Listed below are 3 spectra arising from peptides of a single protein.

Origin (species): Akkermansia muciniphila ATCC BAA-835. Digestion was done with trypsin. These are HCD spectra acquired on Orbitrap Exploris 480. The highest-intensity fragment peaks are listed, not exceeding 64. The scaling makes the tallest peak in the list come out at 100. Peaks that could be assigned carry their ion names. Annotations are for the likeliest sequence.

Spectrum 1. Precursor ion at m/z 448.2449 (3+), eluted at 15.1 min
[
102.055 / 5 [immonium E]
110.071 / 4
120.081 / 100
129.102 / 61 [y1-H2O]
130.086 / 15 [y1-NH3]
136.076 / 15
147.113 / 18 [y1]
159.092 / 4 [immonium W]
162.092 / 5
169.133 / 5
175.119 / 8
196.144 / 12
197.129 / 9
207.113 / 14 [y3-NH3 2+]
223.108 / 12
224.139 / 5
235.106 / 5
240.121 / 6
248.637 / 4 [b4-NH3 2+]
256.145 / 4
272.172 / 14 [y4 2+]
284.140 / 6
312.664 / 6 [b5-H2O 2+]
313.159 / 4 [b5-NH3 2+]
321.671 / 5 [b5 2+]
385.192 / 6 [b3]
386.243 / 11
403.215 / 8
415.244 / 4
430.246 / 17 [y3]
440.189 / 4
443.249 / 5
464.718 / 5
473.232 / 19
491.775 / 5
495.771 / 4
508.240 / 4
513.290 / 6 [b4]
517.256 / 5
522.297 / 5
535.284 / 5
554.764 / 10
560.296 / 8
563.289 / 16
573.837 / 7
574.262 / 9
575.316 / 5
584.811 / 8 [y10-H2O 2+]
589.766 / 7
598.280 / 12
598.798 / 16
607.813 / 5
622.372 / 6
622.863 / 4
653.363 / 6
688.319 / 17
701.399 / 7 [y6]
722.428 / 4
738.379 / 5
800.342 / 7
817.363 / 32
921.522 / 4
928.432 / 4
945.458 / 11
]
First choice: RNNKEASLPWK - confident
Probably mixed in: FSYKENGNMPR (3+), giving y1 175.119, b2 235.106, y3 403.215, y4 517.256, y6 688.319, y7 817.363, y8 945.458

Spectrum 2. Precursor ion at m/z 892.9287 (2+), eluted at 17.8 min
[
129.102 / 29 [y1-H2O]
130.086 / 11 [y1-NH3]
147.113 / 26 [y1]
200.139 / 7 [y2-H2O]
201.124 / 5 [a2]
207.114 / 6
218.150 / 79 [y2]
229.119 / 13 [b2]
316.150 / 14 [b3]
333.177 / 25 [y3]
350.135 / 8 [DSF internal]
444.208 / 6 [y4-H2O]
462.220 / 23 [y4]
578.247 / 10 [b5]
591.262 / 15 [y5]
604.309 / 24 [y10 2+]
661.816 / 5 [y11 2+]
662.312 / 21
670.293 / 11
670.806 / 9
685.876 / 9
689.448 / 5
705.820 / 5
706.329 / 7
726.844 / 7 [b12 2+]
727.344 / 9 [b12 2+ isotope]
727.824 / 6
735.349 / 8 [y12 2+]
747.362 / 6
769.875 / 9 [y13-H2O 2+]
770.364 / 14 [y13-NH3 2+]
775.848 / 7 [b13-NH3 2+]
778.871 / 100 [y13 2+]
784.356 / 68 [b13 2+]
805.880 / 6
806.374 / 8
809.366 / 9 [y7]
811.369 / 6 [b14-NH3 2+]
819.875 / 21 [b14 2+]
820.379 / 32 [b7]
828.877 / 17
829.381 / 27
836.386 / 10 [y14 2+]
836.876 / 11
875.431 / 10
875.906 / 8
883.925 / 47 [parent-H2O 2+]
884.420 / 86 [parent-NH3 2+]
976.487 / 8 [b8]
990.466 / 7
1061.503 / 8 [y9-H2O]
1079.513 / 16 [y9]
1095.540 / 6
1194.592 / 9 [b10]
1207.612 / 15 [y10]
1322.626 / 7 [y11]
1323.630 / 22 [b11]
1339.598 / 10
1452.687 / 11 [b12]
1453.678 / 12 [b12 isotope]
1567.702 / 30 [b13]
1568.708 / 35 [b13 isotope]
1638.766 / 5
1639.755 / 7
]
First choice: LDSFDKNRFAEEDAK - confident

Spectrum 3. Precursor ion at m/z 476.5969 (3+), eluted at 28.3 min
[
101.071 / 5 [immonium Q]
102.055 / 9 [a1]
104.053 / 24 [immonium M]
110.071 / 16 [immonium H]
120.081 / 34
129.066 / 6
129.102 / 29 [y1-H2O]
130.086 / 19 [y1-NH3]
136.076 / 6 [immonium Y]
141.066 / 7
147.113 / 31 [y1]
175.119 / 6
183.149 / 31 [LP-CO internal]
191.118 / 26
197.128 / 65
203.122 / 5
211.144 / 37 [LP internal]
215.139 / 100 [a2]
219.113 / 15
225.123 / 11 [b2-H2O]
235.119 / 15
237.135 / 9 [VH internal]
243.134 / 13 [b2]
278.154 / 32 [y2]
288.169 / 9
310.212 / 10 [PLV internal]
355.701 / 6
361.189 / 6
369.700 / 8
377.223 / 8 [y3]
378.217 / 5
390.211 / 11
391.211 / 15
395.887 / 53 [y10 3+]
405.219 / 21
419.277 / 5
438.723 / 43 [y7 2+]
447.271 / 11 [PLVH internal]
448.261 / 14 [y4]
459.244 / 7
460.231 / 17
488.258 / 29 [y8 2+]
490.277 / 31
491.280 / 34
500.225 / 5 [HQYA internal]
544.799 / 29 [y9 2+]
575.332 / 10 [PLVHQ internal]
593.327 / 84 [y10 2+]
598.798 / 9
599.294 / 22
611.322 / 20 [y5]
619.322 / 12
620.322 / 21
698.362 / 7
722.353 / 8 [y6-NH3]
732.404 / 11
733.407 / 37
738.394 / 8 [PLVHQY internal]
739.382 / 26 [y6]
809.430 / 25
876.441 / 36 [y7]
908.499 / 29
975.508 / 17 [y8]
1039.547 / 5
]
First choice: ELPLVHQYAVMK - confident

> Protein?
Redoxin domain protein (Amuc_0260, B2UMF4).

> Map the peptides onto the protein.
RNNKEASLPWK (318-328), LDSFDKNRFAEEDAK (544-558), ELPLVHQYAVMK (711-722).

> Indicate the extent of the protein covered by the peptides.
38 of 730 residues covered (5%).